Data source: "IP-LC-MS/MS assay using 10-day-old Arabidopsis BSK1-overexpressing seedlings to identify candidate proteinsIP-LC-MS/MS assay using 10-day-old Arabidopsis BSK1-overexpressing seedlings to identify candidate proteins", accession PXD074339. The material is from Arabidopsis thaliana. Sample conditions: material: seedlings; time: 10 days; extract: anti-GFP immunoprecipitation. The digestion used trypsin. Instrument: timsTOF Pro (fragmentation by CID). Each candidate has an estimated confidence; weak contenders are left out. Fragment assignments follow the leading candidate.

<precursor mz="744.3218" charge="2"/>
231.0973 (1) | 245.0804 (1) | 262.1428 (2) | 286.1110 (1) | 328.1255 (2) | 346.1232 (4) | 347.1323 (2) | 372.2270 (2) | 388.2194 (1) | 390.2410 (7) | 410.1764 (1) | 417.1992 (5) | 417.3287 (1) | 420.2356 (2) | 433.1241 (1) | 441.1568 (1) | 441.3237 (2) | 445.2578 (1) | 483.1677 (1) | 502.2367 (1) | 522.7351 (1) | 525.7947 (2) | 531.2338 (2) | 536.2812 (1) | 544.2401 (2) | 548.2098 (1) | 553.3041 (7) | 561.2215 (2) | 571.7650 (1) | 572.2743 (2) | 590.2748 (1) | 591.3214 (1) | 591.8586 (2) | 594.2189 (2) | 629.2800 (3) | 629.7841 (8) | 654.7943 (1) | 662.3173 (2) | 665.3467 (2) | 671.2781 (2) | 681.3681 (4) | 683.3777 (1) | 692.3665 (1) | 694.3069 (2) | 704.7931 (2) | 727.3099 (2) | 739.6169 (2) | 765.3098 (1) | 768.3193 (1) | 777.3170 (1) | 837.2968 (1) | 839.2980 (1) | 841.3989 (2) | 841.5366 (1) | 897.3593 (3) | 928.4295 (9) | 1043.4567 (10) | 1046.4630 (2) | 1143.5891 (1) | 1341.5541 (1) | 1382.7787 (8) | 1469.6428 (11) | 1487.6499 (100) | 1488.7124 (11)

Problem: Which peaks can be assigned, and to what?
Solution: 231.0973 is b2 | 262.1428 is y2 | 346.1232 is b3 | 372.2270 is y3-H2O | 390.2410 is y3 | 536.2812 is y4-NH3 | 553.3041 is y4 | 571.7650 is y9(2+) | 629.2800 is y10(2+) | 671.2781 is b11(2+) | 681.3681 is y5 | 841.3989 is y6 | 928.4295 is y7 | 1043.4567 is y8 | 1341.5541 is b11 | 1487.6499 is parent

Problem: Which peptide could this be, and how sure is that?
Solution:
  TEDVDSC[+57.0215]QYKDK - almost certain, 99%

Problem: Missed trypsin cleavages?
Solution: Missed cleavage count: 1; located after K10.

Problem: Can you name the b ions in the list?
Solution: b2, b3 and b11.